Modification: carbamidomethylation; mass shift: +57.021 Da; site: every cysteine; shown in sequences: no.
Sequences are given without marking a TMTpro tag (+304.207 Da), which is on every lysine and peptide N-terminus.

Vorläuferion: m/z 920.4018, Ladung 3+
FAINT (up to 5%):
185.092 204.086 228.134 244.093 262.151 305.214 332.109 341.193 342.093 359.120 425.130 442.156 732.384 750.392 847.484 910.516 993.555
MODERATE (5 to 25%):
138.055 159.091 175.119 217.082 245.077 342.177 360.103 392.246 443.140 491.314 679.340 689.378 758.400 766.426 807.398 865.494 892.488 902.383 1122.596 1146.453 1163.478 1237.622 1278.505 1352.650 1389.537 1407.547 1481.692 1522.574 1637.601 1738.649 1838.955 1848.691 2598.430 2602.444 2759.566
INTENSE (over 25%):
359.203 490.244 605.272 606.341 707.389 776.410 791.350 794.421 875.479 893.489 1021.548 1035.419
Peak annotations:
159.091	imm W
175.119	y1
185.092	int(PS)
217.082	int(DT)
228.134	int(VQ)
244.093	int(DQ)
245.077	int(DE)
262.151	y2
305.214	whole tag
332.109	int(TDD)
341.193	y3-H2O
342.093	int(DDE-H2O)
342.177	y3-NH3
359.120	int(DQD)
359.203	y3
360.103	int(DDE)
392.246	b1
490.244	y4
491.314	b2
605.272	y5
606.341	b3
689.378	b4-H2O
707.389	b4
766.426	a5
776.410	b5-H2O
791.350	y6
794.421	b5
865.494	a6
875.479	b6-H2O
893.489	b6
902.383	y7-H2O
993.555	a7
1021.548	b7
1035.419	y8
1122.596	b8
1146.453	y9-NH3
1163.478	y9
1237.622	b9
1278.505	y10
1352.650	b10
1389.537	y11-H2O
1407.547	y11
1481.692	b11
1522.574	y12
1637.601	y13
1738.649	y14
1848.691	y15-H2O
Best hit: SVDTSVQTDDEDQDEWDMPSR
P(correct): 0.99
Modified residues: only the fixed ones
Molecular formula: C106[13C]7H172N28[15N]2O48S
Theoretical neutral mass: 2758.1837 Da
Intensity explained: 87%
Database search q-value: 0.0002
Protein: Protein piccolo (Pclo, Q9JKS6)
Residues: 3412-3432
Taxon: Rattus norvegicus
Observed mass: 2758.184 Da

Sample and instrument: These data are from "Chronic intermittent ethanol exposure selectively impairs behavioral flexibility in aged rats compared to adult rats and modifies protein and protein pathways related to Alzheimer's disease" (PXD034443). Biological source: Rattus norvegicus. Sample details: material: hippocampus; time: aged (70 weeks old at start); tmt mix: ethanol gavage and water gavage rats; fraction: 23. Enzymatic digestion was performed using trypsin. Instrument used: Q Exactive HF.